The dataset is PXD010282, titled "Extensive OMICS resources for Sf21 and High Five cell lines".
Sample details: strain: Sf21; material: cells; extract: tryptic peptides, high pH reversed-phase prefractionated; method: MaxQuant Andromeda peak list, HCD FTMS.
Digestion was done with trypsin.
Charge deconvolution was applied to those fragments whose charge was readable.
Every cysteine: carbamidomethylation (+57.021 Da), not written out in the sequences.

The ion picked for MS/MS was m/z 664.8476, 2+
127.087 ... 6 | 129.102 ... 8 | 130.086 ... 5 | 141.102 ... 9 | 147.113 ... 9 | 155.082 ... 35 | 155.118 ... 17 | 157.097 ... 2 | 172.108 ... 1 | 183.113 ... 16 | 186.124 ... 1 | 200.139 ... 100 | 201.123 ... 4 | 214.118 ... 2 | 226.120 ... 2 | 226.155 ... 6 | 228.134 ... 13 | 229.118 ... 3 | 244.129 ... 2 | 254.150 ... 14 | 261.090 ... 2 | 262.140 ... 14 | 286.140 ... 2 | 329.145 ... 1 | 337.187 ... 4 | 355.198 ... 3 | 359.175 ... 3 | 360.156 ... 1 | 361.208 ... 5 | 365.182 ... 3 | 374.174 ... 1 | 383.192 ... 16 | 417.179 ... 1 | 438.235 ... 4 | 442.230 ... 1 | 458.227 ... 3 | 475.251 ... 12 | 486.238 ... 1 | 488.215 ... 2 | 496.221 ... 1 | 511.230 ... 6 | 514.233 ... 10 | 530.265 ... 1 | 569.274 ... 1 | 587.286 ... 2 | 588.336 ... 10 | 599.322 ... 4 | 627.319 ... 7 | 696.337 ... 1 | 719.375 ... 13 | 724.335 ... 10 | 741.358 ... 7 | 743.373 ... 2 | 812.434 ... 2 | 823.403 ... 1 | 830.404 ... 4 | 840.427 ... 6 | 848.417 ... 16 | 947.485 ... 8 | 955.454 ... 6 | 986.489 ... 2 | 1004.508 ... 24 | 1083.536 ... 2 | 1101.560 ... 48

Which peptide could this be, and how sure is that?
NIPGVEMLNVDK
Probability: 99%

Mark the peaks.
y(1)	147.11
y(2)	262.14
y(3)	361.21
y(4)	475.25
y(5)	588.34
y(6)	719.38
y(7)	848.42
y(8)	947.49
y(9)	1004.51
y(10)	1101.56
b(2)	228.13
b(7)	741.36
y(1)-H2O	129.10
y(1)-NH3	130.09
y(2)-H2O	244.13
y(4)-NH3	458.23
y(7)-H2O	830.40
y(9)-H2O	986.49
b(4)-NH3	365.18
b(7)-NH3	724.34
a(2)	200.14
internal-PG-CO	127.09
internal-PG	155.08
internal-GV	157.10
internal-NV-CO	186.12
internal-VE-CO	201.12
internal-NV	214.12
internal-VE	229.12
internal-PGV	254.15
internal-EM	261.09
internal-GVE	286.14
internal-NVD	329.15
internal-MLN	359.18
internal-VEM	360.16
internal-EML	374.17
internal-PGVE	383.19
internal-GVEM	417.18
internal-LNVD	442.23
internal-EMLN	488.22
internal-PGVEM	514.23
internal-PGVEML	627.32